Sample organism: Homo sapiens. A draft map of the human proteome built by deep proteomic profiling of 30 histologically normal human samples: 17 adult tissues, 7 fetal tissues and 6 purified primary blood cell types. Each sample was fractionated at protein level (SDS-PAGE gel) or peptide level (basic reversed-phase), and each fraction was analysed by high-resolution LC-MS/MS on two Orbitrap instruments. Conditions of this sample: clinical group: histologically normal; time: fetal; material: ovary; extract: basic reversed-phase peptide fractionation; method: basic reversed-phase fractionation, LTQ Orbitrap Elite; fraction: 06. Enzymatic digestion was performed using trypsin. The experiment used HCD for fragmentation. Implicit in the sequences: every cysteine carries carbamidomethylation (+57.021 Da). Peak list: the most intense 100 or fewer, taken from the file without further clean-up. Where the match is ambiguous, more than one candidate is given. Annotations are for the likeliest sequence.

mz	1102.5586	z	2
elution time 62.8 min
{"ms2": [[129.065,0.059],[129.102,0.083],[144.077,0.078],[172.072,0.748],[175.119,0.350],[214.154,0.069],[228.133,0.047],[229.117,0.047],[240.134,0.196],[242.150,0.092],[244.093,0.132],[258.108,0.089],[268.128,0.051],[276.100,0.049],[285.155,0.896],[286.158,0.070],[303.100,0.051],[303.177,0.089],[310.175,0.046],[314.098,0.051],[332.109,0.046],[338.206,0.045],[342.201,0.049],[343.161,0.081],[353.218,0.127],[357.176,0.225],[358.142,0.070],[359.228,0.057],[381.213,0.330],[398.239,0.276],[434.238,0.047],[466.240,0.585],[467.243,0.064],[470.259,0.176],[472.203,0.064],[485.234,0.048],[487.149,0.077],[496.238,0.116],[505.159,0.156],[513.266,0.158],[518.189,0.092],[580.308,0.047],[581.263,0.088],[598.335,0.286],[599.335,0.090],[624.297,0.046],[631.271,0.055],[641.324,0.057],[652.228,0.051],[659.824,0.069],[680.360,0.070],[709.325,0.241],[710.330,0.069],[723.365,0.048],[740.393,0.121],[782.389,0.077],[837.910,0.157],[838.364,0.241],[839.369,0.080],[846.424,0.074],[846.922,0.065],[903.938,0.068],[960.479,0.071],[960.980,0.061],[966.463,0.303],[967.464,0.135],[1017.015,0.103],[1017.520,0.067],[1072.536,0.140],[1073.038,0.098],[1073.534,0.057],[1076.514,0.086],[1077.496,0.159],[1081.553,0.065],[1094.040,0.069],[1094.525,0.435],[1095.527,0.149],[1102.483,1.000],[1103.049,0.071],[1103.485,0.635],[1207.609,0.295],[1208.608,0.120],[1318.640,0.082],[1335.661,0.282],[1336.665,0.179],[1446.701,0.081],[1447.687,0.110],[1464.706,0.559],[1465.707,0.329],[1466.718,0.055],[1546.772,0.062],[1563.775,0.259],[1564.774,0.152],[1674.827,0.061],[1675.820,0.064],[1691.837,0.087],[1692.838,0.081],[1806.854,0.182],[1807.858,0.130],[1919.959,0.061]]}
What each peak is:
144.077 → a1
172.072 → b1
175.119 → y1
214.154 → int QI-CO
228.133 → int QV
229.117 → int LD
242.150 → int QI
244.093 → int DQ
258.108 → int EQ
268.128 → b2-NH3
285.155 → b2
286.158 → b2 iso1
303.177 → y2
342.201 → int LLD
343.161 → int DQV
357.176 → int LDQ
381.213 → b3-NH3
398.239 → b3
466.240 → y3
467.243 → y3 iso1
470.259 → int LLDQ
472.203 → int DQVE
485.234 → int QVEQ
496.238 → b4-NH3
513.266 → b4
581.263 → y4
624.297 → b5-NH3
641.324 → b5
659.824 → y10-NH3^2
709.325 → y5
710.330 → y5 iso1
723.365 → b6-NH3
740.393 → b6
782.389 → y12^2
837.910 → y13-NH3^2
838.364 → y6
839.369 → y6 iso1
846.424 → y13^2
846.922 → y13^2 iso1
903.938 → y14^2
960.479 → y15^2
960.980 → y15^2 iso1
966.463 → y7
967.464 → y7 iso1
1017.015 → y16^2
1017.520 → y16^2 iso1
1076.514 → y8-H2O
1077.496 → y8-NH3
1094.040 → p-NH3^2
1094.525 → y8
1095.527 → y8 iso1
1207.609 → y9
1208.608 → y9 iso1
1318.640 → y10-NH3
1335.661 → y10
1336.665 → y10 iso1
1446.701 → y11-H2O
1447.687 → y11-NH3
1464.706 → y11
1465.707 → y11 iso1
1466.718 → y11 iso2
1563.775 → y12
1564.774 → y12 iso1
1691.837 → y13
1692.838 → y13 iso1
1806.854 → y14
1807.858 → y14 iso1
1919.959 → y15
Likeliest peptide: (+43.01)-QLLDQVEQIQKEQDYQR
Estimated confidence: good, 90%
Molecular formula: C93H150N28O34; Explained intensity: 73%; Bond coverage: 16 of 16; Protein's organism: Homo sapiens; Precursor neutral mass: 2203.103 Da; Residues whose order the peaks leave open: none